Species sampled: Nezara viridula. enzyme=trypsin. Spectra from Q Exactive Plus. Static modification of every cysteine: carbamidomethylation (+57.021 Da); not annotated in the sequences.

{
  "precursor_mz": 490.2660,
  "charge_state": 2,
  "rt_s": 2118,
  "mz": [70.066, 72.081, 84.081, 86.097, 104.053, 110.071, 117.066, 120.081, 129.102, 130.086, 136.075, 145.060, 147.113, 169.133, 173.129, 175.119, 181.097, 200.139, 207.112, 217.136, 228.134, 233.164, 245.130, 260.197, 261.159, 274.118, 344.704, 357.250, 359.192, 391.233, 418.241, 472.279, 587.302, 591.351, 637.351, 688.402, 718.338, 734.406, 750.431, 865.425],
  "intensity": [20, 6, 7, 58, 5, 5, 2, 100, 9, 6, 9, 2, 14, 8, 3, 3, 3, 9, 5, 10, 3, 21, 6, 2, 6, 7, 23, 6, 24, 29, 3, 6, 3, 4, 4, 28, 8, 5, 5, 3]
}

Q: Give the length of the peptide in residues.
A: Peptide length = 9 residues.

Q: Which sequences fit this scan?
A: GSFPTVPFK
Certainty: 99%

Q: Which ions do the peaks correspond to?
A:
ion	m/z
Imm-P	70.066
Imm-V	72.081
Imm-K-NH3	84.081
a2	117.066
Imm-F	120.081
y1-H2O	129.102
y1-NH3	130.086
b2	145.060
y1	147.113
int(FP)	245.130
b3-H2O	274.118
y6++	344.704
y3	391.233
y7++	418.241
y5	591.351
y6	688.402